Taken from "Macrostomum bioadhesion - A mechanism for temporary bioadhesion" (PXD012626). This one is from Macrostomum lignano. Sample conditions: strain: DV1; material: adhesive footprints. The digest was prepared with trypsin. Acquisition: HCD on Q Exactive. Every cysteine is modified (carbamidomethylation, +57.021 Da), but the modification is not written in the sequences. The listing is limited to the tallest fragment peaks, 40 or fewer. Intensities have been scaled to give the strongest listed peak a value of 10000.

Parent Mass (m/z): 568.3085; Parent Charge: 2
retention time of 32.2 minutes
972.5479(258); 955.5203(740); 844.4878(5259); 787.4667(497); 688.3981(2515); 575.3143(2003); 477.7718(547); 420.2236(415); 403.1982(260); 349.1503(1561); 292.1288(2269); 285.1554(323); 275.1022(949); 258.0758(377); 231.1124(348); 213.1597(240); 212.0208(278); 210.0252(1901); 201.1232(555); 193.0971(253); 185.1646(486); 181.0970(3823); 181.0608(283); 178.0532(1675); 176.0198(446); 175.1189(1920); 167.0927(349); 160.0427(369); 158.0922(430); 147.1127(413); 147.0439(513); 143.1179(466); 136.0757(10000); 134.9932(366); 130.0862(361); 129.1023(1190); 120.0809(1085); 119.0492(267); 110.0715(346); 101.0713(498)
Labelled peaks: y1 at 175.1189; y5 at 575.3143; y6 at 688.3981; y7 at 787.4667; y8 at 844.4878; y9 at 972.5479; b2 at 292.1288; b3 at 349.1503; y1-NH3 at 158.0922; y9-NH3 at 955.5203; y9-H2O++ at 477.7718; b2-NH3 at 275.1022; internal-VI-CO at 185.1646; internal-VI at 213.1597; internal-QGV at 285.1554; immonium Q at 101.0713; immonium Y at 136.0757
Interpretation: YQGVIGTLER
Estimated probability: 99%
Mods: none
Formula: C50H82N14O16
Error: -0.8 ppm
Bonds covered: 6 of 9
Observed mass: 1134.602 Da